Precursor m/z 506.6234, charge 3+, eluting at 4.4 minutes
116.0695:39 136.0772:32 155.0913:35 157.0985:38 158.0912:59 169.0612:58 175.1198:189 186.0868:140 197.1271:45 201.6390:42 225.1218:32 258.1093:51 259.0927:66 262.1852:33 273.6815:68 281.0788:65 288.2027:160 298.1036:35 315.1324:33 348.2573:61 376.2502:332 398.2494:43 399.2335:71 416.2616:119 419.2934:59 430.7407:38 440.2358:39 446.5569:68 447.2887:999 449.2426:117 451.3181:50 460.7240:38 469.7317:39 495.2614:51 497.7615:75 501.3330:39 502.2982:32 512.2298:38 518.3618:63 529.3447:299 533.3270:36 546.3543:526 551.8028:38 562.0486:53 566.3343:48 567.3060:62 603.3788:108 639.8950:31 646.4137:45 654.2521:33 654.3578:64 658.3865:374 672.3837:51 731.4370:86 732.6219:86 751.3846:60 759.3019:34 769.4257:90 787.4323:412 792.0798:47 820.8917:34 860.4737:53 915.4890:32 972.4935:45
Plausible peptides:
- (+304.21)-AAVGQEEIQLR | confident, 99%
Molecular formula: C59[13C]7H113N17[15N]2O21; Monoisotopic mass: 1516.8534 Da; Share of listed intensity explained: 72%; Backbone bonds with an ion: 10 of 10; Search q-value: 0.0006; From protein: Spectrin alpha chain, erythrocytic 1 (SPTA1, P02549); Observed mass: 1516.848 Da; Order not fixed by the main ion series: none
Ion assignments:
| m/z | ion |
|---|---|
| 447.29 | b_2 |
| 546.35 | b_3 |
| 787.43 | y_6 |
| 658.39 | y_5 |
| 376.25 | b_1 |
| 529.34 | y_4 |
| 175.12 | y_1 |
| 288.20 | y_2 |
| 186.09 | int. GQ |
| 416.26 | y_3 |
| 449.24 | y_7-H2O(2+) |
| 603.38 | b_4 |
| 769.43 | y_6-H2O |
| 731.44 | b_5 |
| 399.23 | y_3-NH3 |
| 259.09 | int. EE |
| 518.36 | a_3 |
| 348.26 | a_1 |
| 419.29 | a_2 |
| 158.09 | y_1-NH3 |
| 860.47 | b_6 |
| 258.11 | int. QE |
| 398.25 | y_3-H2O |
| 157.10 | int. VG |
| 315.13 | int. GQE |
| 915.49 | y_7 |

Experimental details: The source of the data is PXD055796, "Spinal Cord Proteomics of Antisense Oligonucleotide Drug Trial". This sample is of Homo sapiens origin. Sample conditions: run type: fraction series; material: spinal cord tissue; extract: high-pH reversed-phase peptide fraction; fraction: 55. The protein sample was treated with trypsin for digestion. Run on Orbitrap Astral, fragmented with HCD.